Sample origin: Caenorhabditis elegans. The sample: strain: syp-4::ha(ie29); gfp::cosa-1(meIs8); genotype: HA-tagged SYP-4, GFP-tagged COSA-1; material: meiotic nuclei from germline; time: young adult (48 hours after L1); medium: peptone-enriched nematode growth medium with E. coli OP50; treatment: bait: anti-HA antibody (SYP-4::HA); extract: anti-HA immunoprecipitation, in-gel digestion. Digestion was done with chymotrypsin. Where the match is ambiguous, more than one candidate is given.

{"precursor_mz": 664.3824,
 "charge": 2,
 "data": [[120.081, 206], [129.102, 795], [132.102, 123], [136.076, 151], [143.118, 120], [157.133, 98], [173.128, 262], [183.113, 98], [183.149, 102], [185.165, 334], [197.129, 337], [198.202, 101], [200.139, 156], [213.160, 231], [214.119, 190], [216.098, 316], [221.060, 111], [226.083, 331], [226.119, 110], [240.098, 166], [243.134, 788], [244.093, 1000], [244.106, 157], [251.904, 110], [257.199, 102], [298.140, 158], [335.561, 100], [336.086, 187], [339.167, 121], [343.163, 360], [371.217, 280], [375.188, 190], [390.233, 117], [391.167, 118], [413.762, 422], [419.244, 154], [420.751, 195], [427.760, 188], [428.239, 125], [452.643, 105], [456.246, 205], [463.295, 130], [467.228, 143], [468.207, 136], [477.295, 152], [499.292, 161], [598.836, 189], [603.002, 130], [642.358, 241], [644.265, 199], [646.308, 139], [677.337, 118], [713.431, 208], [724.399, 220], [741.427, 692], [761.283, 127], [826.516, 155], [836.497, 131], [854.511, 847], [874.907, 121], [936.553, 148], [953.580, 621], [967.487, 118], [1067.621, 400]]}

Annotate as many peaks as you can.
132.102 is y1 +L, 375.188 is y3 +NE, 257.199 is b2 +KK, 642.358 is b5 +QQE, 741.427 is b6 +V, 371.217 is b6^2, 854.511 is b7 +I, 427.760 is b7^2, 953.580 is b8 +V, 477.295 is b8^2, 1067.621 is b9 +N, 598.836 is b10^2 +E, 243.134 is y2-H2O, 456.246 is y4-H2O, 724.399 is b6-NH3, 836.497 is b7-H2O, 419.244 is b7-NH3^2, 936.553 is b8-NH3, 713.431 is a6, 826.516 is a7, 343.163 is internal VNE

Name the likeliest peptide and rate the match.
KKQQEVIVNEL
Certainty: 99%

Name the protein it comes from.
Ribosome-binding protein 1 (tcc-1, Q9GRZ9), residues 427 to 437.

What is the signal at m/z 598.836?
The annotation at m/z 598.836 is b10^2, which stands for the first 10 residues (KKQQEVIVNE), charge 2+.

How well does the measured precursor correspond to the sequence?
That is an error of -0.4 ppm, since the calculated m/z is 664.3826.